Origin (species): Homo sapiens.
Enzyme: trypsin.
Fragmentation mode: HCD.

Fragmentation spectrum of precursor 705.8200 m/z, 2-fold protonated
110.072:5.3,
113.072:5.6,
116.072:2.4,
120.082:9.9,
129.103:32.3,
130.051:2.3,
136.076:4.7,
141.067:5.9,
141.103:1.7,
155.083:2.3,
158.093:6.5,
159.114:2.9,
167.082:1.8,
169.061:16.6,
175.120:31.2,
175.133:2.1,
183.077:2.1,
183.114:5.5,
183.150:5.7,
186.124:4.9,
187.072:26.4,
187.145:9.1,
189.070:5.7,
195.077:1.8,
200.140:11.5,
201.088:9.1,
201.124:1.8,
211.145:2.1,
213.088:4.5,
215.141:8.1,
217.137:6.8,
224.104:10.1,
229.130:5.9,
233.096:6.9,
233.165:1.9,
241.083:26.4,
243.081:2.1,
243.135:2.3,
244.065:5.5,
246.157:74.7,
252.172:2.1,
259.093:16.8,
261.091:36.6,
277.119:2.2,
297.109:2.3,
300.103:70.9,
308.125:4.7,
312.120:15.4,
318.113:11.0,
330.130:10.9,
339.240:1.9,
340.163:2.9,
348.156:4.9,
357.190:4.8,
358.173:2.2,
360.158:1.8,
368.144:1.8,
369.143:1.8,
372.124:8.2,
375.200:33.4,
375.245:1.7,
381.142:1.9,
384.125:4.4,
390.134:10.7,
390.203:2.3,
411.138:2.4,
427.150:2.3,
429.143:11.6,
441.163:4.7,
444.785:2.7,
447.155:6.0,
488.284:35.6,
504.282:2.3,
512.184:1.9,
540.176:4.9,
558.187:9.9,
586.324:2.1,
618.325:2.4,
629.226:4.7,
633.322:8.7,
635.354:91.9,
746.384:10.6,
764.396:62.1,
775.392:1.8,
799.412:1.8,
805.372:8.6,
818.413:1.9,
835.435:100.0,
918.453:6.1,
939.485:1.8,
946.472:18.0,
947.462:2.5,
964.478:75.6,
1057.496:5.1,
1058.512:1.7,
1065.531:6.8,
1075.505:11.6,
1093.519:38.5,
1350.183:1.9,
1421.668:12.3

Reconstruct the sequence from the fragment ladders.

Charge 2+ and m/z 705.8200 put the neutral mass of the precursor at 1409.625 Da.

Reading the y ions from the C-terminus, with water plus a proton (19.018) as the start:
y1 175.120: +156.102 = R
y2 246.157: +71.037 = A
y3 375.200: +129.043 = E
y4 488.284: +113.084 = L/I
y5 635.354: +147.070 = F
y6 764.396: +129.042 = E
y7 835.435: +71.039 = A
y8 964.478: +129.043 = E
y9 1093.519: +129.041 = E
From: last y ion; to: whole peptide (MH+); difference: 317.11 = a gap that could be M + W

b ions read from the N-terminal end; the starting point is a proton (1.007):
b 187.072: +186.065 = a gap that could be W, or A + D, or E + G
b 318.113: +131.041 = M
b 447.155: +129.042 = E

Partial sequence: {186.065}MEEAEFLEAR. Mass does not tell L from I, so L stands for either.

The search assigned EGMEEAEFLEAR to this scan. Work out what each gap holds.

Gap 186.065 -> EG (186.064)
Whole peptide: calculated 1409.613 Da, measured 1409.625.

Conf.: 99%
Fragment annotation: 175.120 y_1, 246.157 y_2, 375.200 y_3, 488.284 y_4, 635.354 y_5, 764.396 y_6, 835.435 y_7, 964.478 y_8, 1093.519 y_9, 187.072 b_2, 318.113 b_3, 447.155 b_4, 158.093 y_1-NH3, 229.130 y_2-NH3, 357.190 y_3-H2O, 358.173 y_3-NH3, 618.325 y_5-NH3, 746.384 y_6-H2O, 818.413 y_7-NH3, 946.472 y_8-H2O, 1075.505 y_9-H2O, 169.061 b_2-H2O, 300.103 b_3-H2O, 429.143 b_4-H2O, 558.187 b_5-H2O, 629.226 b_6-H2O, 183.077 EA-H2O internal, 189.070 GM internal, 201.088 EA internal, 215.141 LE-CO internal, 233.096 ME-CO internal, 241.083 EE-H2O internal, 243.081 ME-H2O internal, 243.135 LE internal, 259.093 EE internal, 261.091 ME internal, 277.119 EF internal, 312.120 EEA-H2O internal, 330.130 EEA internal, 348.156 AEF internal, 372.124 MEE-H2O internal, 390.134 MEE internal, 390.203 EFL internal, 120.082 immonium F